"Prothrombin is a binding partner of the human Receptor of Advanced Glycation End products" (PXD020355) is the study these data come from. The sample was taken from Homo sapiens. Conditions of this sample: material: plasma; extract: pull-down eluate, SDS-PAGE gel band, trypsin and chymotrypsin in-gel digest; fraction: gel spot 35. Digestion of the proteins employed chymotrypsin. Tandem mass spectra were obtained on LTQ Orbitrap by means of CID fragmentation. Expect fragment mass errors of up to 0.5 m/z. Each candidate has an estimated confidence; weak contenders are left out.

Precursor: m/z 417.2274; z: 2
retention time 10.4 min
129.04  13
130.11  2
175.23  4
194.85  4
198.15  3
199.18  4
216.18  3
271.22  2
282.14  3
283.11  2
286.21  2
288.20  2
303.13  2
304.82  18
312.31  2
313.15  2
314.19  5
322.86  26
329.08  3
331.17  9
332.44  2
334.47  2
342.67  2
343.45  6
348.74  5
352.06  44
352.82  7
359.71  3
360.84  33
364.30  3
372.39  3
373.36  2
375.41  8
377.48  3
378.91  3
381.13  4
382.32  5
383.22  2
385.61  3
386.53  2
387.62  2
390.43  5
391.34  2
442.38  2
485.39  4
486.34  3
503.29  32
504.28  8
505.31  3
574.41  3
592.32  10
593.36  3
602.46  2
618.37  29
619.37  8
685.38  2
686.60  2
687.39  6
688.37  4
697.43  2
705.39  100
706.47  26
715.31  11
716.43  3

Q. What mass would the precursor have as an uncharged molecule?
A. It comes to 832.440 Da, via (m/z − 1.00728) × 2.

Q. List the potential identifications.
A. KSDQSRL (very high)

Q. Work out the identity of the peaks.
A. y2 at 288.20, y3 at 375.41, y4 at 503.29, y5 at 618.37, y6 at 705.39, b2 at 216.18, b3 at 331.17, b6++ at 352.06, y4-H2O at 485.39, y6-H2O at 687.39, b2-H2O at 198.15, b2-NH3 at 199.18, b3-H2O at 313.15, b3-NH3 at 314.19, b6-NH3 at 685.38, a3 at 303.13, y4 M+1 at 504.28, y5 M+1 at 619.37, y6 M+1 at 706.47

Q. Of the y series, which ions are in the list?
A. y2, y3, y4, y5 and y6.